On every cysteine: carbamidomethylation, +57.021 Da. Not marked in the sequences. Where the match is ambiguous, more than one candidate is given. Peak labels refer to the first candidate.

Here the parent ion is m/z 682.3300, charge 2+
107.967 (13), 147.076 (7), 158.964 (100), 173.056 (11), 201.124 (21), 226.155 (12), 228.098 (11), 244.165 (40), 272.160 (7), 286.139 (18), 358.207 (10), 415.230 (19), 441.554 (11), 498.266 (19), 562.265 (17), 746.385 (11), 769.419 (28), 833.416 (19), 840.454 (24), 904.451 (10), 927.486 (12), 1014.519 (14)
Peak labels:
  173.056 b2
  226.155 y2-18
  244.165 y2
  272.160 internal-SAI
  286.139 b3
  358.207 y3
  415.230 y4
  498.266 y5-64
  562.265 y5
  746.385 y7
  769.419 y8-64
  833.416 y8
  840.454 y9-64
  904.451 y9
  927.486 y10-64
  1014.519 y11-64
Peptide matches:
  GDLSSASAIM[Oxidation]GNPK (99%)
Mods: oxidation on M10 | Molecular formula: C55H94N16O22S | Calculated monoisotopic mass: 1362.6449 Da | Error: +0.4 ppm | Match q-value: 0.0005 | Observed mass: 1362.645 Da | Order not fixed by the main ion series: G1-D2, A8-I9, P13-K14

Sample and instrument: Sample species: Rattus norvegicus. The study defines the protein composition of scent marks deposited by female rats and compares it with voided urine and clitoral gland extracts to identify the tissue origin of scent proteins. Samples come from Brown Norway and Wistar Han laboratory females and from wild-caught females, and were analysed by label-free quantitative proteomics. Recorded for this sample: method: nanoLC-MS/MS, data-dependent acquisition, label-free. The protein sample was treated with trypsin for digestion.